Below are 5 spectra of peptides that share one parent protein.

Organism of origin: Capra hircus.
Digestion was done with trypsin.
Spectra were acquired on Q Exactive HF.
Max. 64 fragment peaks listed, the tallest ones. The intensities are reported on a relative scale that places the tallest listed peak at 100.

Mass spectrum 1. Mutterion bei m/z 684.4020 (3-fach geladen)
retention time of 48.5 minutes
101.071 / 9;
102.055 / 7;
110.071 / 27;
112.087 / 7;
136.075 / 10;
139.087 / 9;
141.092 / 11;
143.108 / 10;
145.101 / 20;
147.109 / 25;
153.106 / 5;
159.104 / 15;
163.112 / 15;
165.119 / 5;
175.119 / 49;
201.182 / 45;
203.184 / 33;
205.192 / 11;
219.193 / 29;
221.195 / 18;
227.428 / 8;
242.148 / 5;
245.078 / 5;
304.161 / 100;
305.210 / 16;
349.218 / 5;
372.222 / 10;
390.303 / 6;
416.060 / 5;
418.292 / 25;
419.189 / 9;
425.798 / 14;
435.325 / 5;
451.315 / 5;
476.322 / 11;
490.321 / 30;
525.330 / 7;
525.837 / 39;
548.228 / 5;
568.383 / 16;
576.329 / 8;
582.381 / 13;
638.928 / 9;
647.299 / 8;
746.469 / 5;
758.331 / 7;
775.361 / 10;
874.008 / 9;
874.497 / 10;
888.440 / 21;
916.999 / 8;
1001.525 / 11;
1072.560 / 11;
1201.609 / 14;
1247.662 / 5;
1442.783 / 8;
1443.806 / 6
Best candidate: [+304.2054]-LK[+304.2054]EALLQVEDER
Confidence in the match: near certain
Could also be: none
What each peak is:
101.071 / 9 = imm(Q);
102.055 / 7 = imm(E);
110.071 / 27 = n/a;
112.087 / 7 = imm(R-NH3);
136.075 / 10 = n/a;
139.087 / 9 = n/a;
141.092 / 11 = n/a;
143.108 / 10 = n/a;
145.101 / 20 = n/a;
147.109 / 25 = n/a;
153.106 / 5 = n/a;
159.104 / 15 = n/a;
163.112 / 15 = n/a;
165.119 / 5 = n/a;
175.119 / 49 = y1;
201.182 / 45 = n/a;
203.184 / 33 = n/a;
205.192 / 11 = n/a;
219.193 / 29 = n/a;
221.195 / 18 = n/a;
227.428 / 8 = n/a;
242.148 / 5 = internal LQ;
245.078 / 5 = internal ED;
304.161 / 100 = y2;
305.210 / 16 = cleaved tag;
349.218 / 5 = n/a;
372.222 / 10 = n/a;
390.303 / 6 = a1;
416.060 / 5 = n/a;
418.292 / 25 = b1;
419.189 / 9 = y3;
425.798 / 14 = b2^2;
435.325 / 5 = n/a;
451.315 / 5 = n/a;
476.322 / 11 = n/a;
490.321 / 30 = b3^2;
525.330 / 7 = n/a;
525.837 / 39 = b4^2;
548.228 / 5 = y4;
568.383 / 16 = n/a;
576.329 / 8 = n/a;
582.381 / 13 = b5^2;
638.928 / 9 = b6^2;
647.299 / 8 = y5;
746.469 / 5 = internal K[+304.2054]EAL;
758.331 / 7 = y6-NH3;
775.361 / 10 = y6;
874.008 / 9 = n/a;
874.497 / 10 = n/a;
888.440 / 21 = y7;
916.999 / 8 = n/a;
1001.525 / 11 = y8;
1072.560 / 11 = y9;
1201.609 / 14 = y10;
1247.662 / 5 = n/a;
1442.783 / 8 = n/a;
1443.806 / 6 = n/a

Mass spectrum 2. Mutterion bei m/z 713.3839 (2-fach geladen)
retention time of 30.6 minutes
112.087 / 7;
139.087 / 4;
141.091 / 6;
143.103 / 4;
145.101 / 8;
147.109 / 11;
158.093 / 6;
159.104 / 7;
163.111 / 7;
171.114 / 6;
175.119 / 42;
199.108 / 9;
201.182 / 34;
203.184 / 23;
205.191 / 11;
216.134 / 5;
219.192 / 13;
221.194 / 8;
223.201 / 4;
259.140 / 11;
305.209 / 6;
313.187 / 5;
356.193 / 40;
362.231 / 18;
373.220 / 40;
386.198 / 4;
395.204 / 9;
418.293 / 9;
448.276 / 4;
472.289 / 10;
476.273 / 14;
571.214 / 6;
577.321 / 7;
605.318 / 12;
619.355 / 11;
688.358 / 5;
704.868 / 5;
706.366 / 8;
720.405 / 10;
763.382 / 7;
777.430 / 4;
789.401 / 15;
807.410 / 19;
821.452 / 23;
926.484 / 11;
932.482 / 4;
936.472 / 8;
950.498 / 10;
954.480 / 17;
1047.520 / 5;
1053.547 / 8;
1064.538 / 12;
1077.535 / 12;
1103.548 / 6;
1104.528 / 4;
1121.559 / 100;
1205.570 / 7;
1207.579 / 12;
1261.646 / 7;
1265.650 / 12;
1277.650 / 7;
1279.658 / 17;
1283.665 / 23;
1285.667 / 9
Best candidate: [+304.2054]-GNETTFVPTR
Confidence in the match: near certain
Could also be: none
What each peak is:
112.087 / 7 = imm(R-NH3);
139.087 / 4 = n/a;
141.091 / 6 = n/a;
143.103 / 4 = n/a;
145.101 / 8 = n/a;
147.109 / 11 = n/a;
158.093 / 6 = y1-NH3;
159.104 / 7 = n/a;
163.111 / 7 = n/a;
171.114 / 6 = internal PT-CO;
175.119 / 42 = y1;
199.108 / 9 = internal PT;
201.182 / 34 = n/a;
203.184 / 23 = n/a;
205.191 / 11 = n/a;
216.134 / 5 = n/a;
219.192 / 13 = n/a;
221.194 / 8 = n/a;
223.201 / 4 = n/a;
259.140 / 11 = y2-NH3;
305.209 / 6 = n/a;
313.187 / 5 = n/a;
356.193 / 40 = y3-NH3;
362.231 / 18 = b1;
373.220 / 40 = y3;
386.198 / 4 = n/a;
395.204 / 9 = n/a;
418.293 / 9 = n/a;
448.276 / 4 = a2;
472.289 / 10 = y4;
476.273 / 14 = b2;
571.214 / 6 = n/a;
577.321 / 7 = a3;
605.318 / 12 = b3;
619.355 / 11 = y5;
688.358 / 5 = b4-H2O;
704.868 / 5 = precursor-NH3^2;
706.366 / 8 = b4;
720.405 / 10 = y6;
763.382 / 7 = n/a;
777.430 / 4 = n/a;
789.401 / 15 = b5-H2O;
807.410 / 19 = b5;
821.452 / 23 = y7;
926.484 / 11 = a6;
932.482 / 4 = y8-H2O;
936.472 / 8 = b6-H2O;
950.498 / 10 = y8;
954.480 / 17 = b6;
1047.520 / 5 = y9-NH3;
1053.547 / 8 = b7;
1064.538 / 12 = y9;
1077.535 / 12 = n/a;
1103.548 / 6 = n/a;
1104.528 / 4 = n/a;
1121.559 / 100 = n/a;
1205.570 / 7 = n/a;
1207.579 / 12 = n/a;
1261.646 / 7 = n/a;
1265.650 / 12 = n/a;
1277.650 / 7 = n/a;
1279.658 / 17 = n/a;
1283.665 / 23 = n/a;
1285.667 / 9 = n/a

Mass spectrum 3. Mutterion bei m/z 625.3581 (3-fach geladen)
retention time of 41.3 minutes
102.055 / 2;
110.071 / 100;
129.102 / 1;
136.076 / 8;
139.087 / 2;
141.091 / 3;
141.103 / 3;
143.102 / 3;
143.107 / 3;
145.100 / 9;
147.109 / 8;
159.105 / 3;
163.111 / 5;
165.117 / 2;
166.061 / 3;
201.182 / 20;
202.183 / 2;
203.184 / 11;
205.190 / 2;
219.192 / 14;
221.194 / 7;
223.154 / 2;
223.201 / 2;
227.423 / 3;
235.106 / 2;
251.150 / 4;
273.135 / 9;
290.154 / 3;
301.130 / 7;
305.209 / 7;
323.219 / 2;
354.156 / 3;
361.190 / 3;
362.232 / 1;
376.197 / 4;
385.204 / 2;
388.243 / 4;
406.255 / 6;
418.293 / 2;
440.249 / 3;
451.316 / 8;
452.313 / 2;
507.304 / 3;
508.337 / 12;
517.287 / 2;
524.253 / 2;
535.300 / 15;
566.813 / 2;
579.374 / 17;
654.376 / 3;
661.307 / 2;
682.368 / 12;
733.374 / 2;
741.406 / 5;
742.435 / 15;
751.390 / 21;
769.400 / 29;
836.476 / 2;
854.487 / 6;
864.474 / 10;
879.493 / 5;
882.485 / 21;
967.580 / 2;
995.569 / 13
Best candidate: [+304.2054]-TEFSIIHYAGK[+304.2054]
Confidence in the match: near certain
Could also be: none
What each peak is:
102.055 / 2 = imm(E);
110.071 / 100 = imm(H);
129.102 / 1 = n/a;
136.076 / 8 = imm(Y);
139.087 / 2 = n/a;
141.091 / 3 = n/a;
141.103 / 3 = n/a;
143.102 / 3 = n/a;
143.107 / 3 = n/a;
145.100 / 9 = n/a;
147.109 / 8 = n/a;
159.105 / 3 = n/a;
163.111 / 5 = n/a;
165.117 / 2 = n/a;
166.061 / 3 = n/a;
201.182 / 20 = n/a;
202.183 / 2 = n/a;
203.184 / 11 = n/a;
205.190 / 2 = n/a;
219.192 / 14 = n/a;
221.194 / 7 = n/a;
223.154 / 2 = internal IH-CO;
223.201 / 2 = n/a;
227.423 / 3 = n/a;
235.106 / 2 = internal FS;
251.150 / 4 = internal IH;
273.135 / 9 = internal HY-CO;
290.154 / 3 = n/a;
301.130 / 7 = internal HY;
305.209 / 7 = cleaved tag;
323.219 / 2 = n/a;
354.156 / 3 = n/a;
361.190 / 3 = n/a;
362.232 / 1 = n/a;
376.197 / 4 = n/a;
385.204 / 2 = n/a;
388.243 / 4 = n/a;
406.255 / 6 = b1;
418.293 / 2 = n/a;
440.249 / 3 = y5^2;
451.316 / 8 = y1;
452.313 / 2 = n/a;
507.304 / 3 = a2;
508.337 / 12 = y2;
517.287 / 2 = b2-H2O;
524.253 / 2 = n/a;
535.300 / 15 = b2;
566.813 / 2 = b7^2;
579.374 / 17 = y3;
654.376 / 3 = a3;
661.307 / 2 = n/a;
682.368 / 12 = b3;
733.374 / 2 = n/a;
741.406 / 5 = a4;
742.435 / 15 = y4;
751.390 / 21 = b4-H2O;
769.400 / 29 = b4;
836.476 / 2 = n/a;
854.487 / 6 = a5;
864.474 / 10 = b5-H2O;
879.493 / 5 = y5;
882.485 / 21 = b5;
967.580 / 2 = n/a;
995.569 / 13 = b6

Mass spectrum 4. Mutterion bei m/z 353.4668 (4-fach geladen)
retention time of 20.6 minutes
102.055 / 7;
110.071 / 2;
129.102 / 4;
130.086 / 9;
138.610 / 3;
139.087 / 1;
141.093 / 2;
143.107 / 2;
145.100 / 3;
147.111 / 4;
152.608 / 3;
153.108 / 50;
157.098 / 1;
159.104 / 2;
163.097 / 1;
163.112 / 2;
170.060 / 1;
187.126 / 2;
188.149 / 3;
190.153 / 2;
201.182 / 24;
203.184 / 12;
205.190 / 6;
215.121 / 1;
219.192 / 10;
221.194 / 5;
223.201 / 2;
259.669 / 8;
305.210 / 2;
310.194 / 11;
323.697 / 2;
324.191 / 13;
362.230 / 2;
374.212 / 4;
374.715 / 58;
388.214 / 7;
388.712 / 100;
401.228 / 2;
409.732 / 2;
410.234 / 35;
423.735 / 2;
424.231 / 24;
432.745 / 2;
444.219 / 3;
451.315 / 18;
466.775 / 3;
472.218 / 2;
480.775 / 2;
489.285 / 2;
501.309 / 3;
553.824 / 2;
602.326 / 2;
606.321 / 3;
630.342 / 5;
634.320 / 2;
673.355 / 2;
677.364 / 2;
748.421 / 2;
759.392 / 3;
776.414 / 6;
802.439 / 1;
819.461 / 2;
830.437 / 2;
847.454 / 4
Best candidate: [+304.2054]-GREEAIK[+304.2054]
Confidence in the match: near certain
Could also be: none
What each peak is:
102.055 / 7 = imm(E);
110.071 / 2 = n/a;
129.102 / 4 = n/a;
130.086 / 9 = n/a;
138.610 / 3 = n/a;
139.087 / 1 = n/a;
141.093 / 2 = n/a;
143.107 / 2 = n/a;
145.100 / 3 = n/a;
147.111 / 4 = n/a;
152.608 / 3 = n/a;
153.108 / 50 = n/a;
157.098 / 1 = n/a;
159.104 / 2 = n/a;
163.097 / 1 = n/a;
163.112 / 2 = n/a;
170.060 / 1 = n/a;
187.126 / 2 = n/a;
188.149 / 3 = n/a;
190.153 / 2 = n/a;
201.182 / 24 = n/a;
203.184 / 12 = n/a;
205.190 / 6 = n/a;
215.121 / 1 = n/a;
219.192 / 10 = n/a;
221.194 / 5 = n/a;
223.201 / 2 = n/a;
259.669 / 8 = b2^2;
305.210 / 2 = cleaved tag;
310.194 / 11 = n/a;
323.697 / 2 = n/a;
324.191 / 13 = b3^2;
362.230 / 2 = b1;
374.212 / 4 = n/a;
374.715 / 58 = n/a;
388.214 / 7 = n/a;
388.712 / 100 = b4^2;
401.228 / 2 = n/a;
409.732 / 2 = n/a;
410.234 / 35 = n/a;
423.735 / 2 = n/a;
424.231 / 24 = b5^2;
432.745 / 2 = n/a;
444.219 / 3 = n/a;
451.315 / 18 = y1;
466.775 / 3 = n/a;
472.218 / 2 = n/a;
480.775 / 2 = b6^2;
489.285 / 2 = n/a;
501.309 / 3 = b2-NH3;
553.824 / 2 = n/a;
602.326 / 2 = n/a;
606.321 / 3 = n/a;
630.342 / 5 = b3-NH3;
634.320 / 2 = n/a;
673.355 / 2 = n/a;
677.364 / 2 = n/a;
748.421 / 2 = a4;
759.392 / 3 = b4-NH3;
776.414 / 6 = b4;
802.439 / 1 = n/a;
819.461 / 2 = a5;
830.437 / 2 = b5-NH3;
847.454 / 4 = b5

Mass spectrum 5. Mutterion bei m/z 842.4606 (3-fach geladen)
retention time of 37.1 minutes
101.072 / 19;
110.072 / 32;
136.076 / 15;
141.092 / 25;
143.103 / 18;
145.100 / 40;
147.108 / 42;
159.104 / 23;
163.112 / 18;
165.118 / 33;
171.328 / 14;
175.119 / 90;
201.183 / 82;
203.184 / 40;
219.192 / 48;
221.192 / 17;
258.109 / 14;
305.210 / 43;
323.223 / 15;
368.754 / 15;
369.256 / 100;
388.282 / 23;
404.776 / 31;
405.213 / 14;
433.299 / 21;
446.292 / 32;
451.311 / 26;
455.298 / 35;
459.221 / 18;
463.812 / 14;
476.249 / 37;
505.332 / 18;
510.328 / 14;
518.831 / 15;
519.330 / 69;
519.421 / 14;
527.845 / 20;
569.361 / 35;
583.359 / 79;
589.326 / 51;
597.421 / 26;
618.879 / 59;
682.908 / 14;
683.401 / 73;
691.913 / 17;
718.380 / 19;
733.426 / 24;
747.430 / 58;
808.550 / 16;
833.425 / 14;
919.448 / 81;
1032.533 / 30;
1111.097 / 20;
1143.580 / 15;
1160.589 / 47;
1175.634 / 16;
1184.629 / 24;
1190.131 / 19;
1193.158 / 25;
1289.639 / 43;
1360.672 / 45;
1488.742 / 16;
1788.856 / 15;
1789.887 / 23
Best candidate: [+304.2054]-K[+304.2054]ATQQAEQLSNELATER
Confidence in the match: near certain
Could also be: none
What each peak is:
101.072 / 19 = imm(Q);
110.072 / 32 = n/a;
136.076 / 15 = n/a;
141.092 / 25 = n/a;
143.103 / 18 = n/a;
145.100 / 40 = n/a;
147.108 / 42 = n/a;
159.104 / 23 = n/a;
163.112 / 18 = n/a;
165.118 / 33 = n/a;
171.328 / 14 = n/a;
175.119 / 90 = y1;
201.183 / 82 = n/a;
203.184 / 40 = n/a;
219.192 / 48 = n/a;
221.192 / 17 = n/a;
258.109 / 14 = internal EQ;
305.210 / 43 = cleaved tag;
323.223 / 15 = n/a;
368.754 / 15 = n/a;
369.256 / 100 = b1^2;
388.282 / 23 = n/a;
404.776 / 31 = b2^2;
405.213 / 14 = y3;
433.299 / 21 = n/a;
446.292 / 32 = b3-H2O^2;
451.311 / 26 = n/a;
455.298 / 35 = b3^2;
459.221 / 18 = y4-NH3;
463.812 / 14 = n/a;
476.249 / 37 = y4;
505.332 / 18 = n/a;
510.328 / 14 = b4-H2O^2;
518.831 / 15 = n/a;
519.330 / 69 = b4^2;
519.421 / 14 = n/a;
527.845 / 20 = n/a;
569.361 / 35 = n/a;
583.359 / 79 = b5^2;
589.326 / 51 = y5;
597.421 / 26 = n/a;
618.879 / 59 = b6^2;
682.908 / 14 = n/a;
683.401 / 73 = b7^2;
691.913 / 17 = n/a;
718.380 / 19 = y6;
733.426 / 24 = n/a;
747.430 / 58 = b8^2;
808.550 / 16 = b2;
833.425 / 14 = n/a;
919.448 / 81 = y8;
1032.533 / 30 = y9;
1111.097 / 20 = n/a;
1143.580 / 15 = y10-NH3;
1160.589 / 47 = y10;
1175.634 / 16 = n/a;
1184.629 / 24 = n/a;
1190.131 / 19 = n/a;
1193.158 / 25 = n/a;
1289.639 / 43 = y11;
1360.672 / 45 = y12;
1488.742 / 16 = y13;
1788.856 / 15 = y16;
1789.887 / 23 = n/a

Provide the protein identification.
Myosin-11 (MYH11, A0A452E5B5).